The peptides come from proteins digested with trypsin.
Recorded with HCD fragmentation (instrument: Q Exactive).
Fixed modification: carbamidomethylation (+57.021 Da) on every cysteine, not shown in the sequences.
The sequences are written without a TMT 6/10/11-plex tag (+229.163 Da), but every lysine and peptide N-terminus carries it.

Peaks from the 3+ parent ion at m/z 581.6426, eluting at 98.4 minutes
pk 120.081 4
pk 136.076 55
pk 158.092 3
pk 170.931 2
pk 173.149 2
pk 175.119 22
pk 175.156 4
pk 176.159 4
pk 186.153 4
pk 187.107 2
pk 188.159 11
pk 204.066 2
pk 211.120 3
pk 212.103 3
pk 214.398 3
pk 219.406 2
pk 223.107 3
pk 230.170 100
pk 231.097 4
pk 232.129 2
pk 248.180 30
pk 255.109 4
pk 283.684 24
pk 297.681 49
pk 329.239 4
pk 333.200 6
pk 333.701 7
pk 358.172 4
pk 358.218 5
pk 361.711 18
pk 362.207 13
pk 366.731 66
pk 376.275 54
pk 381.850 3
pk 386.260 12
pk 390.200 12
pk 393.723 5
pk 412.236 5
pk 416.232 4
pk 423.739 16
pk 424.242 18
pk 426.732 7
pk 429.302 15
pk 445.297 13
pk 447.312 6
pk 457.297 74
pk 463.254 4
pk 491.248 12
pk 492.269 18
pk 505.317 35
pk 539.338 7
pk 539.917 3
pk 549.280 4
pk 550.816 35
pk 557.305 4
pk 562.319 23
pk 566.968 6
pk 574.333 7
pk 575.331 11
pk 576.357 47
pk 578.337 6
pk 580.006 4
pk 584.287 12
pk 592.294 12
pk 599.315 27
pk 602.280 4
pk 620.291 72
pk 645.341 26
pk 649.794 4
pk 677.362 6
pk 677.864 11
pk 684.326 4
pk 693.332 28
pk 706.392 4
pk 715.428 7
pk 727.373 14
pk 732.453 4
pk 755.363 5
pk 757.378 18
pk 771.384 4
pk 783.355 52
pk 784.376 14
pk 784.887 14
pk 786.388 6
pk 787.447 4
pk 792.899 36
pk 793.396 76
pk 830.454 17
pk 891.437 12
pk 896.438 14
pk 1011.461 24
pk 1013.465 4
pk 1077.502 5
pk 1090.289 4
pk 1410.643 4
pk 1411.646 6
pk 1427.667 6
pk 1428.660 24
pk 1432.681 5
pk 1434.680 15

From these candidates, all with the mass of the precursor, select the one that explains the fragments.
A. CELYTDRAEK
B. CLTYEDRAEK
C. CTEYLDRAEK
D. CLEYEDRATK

Option C.

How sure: 0.99
Fragment ions:
136.08	Y immonium
230.17	cleaved tag
358.22	y4-17^2
362.21	a1
366.73	y4^2
376.28	y1
390.20	b1
424.24	y5^2
463.25	a2
491.25	b2
505.32	y2
562.32	y7^2
576.36	y3
584.29	b7^2
592.29	a3
602.28	b3-18
620.29	b3
677.36	y9^2
684.33	b9^2
715.43	y4-17
732.45	y4
755.36	a4
783.36	b4
830.45	y5-17
896.44	b5
1011.46	b6